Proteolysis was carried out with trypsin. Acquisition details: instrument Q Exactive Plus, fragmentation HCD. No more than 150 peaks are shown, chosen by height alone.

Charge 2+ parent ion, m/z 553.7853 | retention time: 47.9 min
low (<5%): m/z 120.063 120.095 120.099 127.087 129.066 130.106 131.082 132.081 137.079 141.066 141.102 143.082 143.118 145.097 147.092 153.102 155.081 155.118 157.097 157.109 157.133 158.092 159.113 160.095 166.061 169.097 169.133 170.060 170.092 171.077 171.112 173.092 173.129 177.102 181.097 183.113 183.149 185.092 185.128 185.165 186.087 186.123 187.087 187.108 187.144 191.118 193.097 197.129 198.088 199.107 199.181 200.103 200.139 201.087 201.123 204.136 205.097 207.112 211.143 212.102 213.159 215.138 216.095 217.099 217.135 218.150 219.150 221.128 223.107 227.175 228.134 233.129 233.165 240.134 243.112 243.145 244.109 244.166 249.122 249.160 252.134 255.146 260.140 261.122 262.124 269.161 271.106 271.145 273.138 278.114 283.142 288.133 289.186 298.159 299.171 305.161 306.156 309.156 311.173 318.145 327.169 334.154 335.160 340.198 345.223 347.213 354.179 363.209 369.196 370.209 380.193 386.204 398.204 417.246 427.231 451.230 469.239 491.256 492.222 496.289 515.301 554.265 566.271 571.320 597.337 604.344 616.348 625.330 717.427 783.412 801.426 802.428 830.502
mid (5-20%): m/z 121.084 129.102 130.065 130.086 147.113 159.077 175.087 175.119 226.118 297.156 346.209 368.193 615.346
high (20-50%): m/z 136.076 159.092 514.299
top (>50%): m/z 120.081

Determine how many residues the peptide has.
11 amino acid residues.

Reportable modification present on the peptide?
No modifications to list.

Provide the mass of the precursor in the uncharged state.
It comes to 1105.556 Da, via (m/z − 1.00728) × 2.

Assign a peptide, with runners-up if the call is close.
TGFWTPAGAAK
Match confidence: 99%
Other candidates: none

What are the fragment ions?
120.081 Imm-F; 121.084 Imm-F M+1; 129.066 int AG; 129.102 y1-H2O; 130.086 y1-NH3; 130.106 y1-H2O M+1; 131.082 a2; 141.066 b2-H2O; 141.102 int PA-CO; 143.082 int AA; 147.113 y1; 159.077 b2; 159.092 Imm-W; 160.095 Imm-W M+1; 169.097 int PA; 171.112 int TP-CO; 177.102 int GF-CO; 181.097 int TP-H2O; 199.107 int TP; 200.103 int AGA; 200.139 y2-H2O; 201.123 y2-NH3; 205.097 int GF; 218.150 y2; 226.118 int PAG; 288.133 b3-H2O; 289.186 y3; 297.156 int PAGA; 298.159 int PAGA M+1; 299.171 y7-H2O^2; 327.169 int TPAG; 334.154 int FW; 335.160 int FW M+1; 346.209 y4; 347.213 y4 M+1; 368.193 int PAGAA; 369.196 int PAGAA M+1; 417.246 y5; 492.222 b4; 514.299 y6; 515.301 y6 M+1; 597.337 y7-H2O; 615.346 y7; 616.348 y7 M+1; 783.412 y8-H2O; 801.426 y8; 802.428 y8 M+1